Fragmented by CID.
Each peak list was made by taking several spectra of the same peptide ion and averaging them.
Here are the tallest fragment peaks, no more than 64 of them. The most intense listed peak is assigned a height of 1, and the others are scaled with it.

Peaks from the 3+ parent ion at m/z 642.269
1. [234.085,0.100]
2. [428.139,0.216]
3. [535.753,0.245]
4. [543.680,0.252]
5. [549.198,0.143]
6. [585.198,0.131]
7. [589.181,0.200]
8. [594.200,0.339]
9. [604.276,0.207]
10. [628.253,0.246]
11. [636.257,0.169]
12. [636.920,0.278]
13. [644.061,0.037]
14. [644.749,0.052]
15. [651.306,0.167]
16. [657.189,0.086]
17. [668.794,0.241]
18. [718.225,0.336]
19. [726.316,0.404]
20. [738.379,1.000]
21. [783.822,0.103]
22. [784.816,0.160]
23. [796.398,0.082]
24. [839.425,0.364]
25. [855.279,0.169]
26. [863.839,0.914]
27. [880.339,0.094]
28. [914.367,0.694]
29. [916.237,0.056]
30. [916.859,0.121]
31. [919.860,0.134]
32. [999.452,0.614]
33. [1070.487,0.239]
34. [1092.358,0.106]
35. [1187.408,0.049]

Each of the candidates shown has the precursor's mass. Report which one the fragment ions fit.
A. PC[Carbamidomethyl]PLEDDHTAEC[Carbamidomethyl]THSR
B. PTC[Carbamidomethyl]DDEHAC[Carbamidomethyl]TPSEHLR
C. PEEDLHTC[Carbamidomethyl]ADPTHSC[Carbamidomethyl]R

The answer is PTC[Carbamidomethyl]DDEHAC[Carbamidomethyl]TPSEHLR, option B. Per candidate, the matched b and y ions number 1 for A, 18 for B and 1 for C.

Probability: 99%
Explained peaks:
b7(2+): 428.14
y9(2+): 535.75
b9(2+): 543.68
b10-H2O(2+): 585.20
b5: 589.18
b10(2+): 594.20
y10(2+): 604.28
prec-H2O(3+): 636.26
y11(2+): 668.79
b6: 718.23
y12(2+): 726.32
y6: 738.38
y13(2+): 783.82
y7: 839.43
b7: 855.28
y14(2+): 863.84
y15(2+): 914.37
y8: 999.45
y9: 1070.49
b10: 1187.41